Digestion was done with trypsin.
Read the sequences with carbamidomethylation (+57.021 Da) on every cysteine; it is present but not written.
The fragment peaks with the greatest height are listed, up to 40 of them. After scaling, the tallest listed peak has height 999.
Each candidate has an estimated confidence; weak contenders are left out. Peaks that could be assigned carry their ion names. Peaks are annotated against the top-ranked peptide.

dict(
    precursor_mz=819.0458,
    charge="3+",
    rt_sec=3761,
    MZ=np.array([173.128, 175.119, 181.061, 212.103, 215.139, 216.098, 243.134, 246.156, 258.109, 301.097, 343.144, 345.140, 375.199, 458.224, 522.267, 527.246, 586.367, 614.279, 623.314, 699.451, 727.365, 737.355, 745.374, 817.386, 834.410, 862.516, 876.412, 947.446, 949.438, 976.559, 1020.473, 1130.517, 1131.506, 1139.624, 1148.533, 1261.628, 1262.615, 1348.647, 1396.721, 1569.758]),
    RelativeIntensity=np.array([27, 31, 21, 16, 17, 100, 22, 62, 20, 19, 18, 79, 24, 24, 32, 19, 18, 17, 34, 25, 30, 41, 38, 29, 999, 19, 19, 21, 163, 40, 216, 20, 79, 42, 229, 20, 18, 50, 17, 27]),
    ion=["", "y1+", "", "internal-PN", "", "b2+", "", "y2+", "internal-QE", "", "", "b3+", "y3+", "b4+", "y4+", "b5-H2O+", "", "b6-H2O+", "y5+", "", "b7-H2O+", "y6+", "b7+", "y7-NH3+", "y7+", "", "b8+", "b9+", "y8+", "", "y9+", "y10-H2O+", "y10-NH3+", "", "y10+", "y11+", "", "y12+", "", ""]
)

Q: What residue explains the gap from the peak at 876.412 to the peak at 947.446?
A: The gap amounts to 71.034; the matching residue is alanine (A) at residue mass 71.037.

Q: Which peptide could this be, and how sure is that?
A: SQELSSLMACSIQADPNTFEAR
Estimated confidence: almost certain, 99%
Looks chimeric with: LEEQYNYLLQLGR (2+), giving 243.13 b2+, 586.37 y5+, 699.45 y6+, 862.52 y7+, 976.56 y8+, 1139.62 y9+, 1396.72 y11+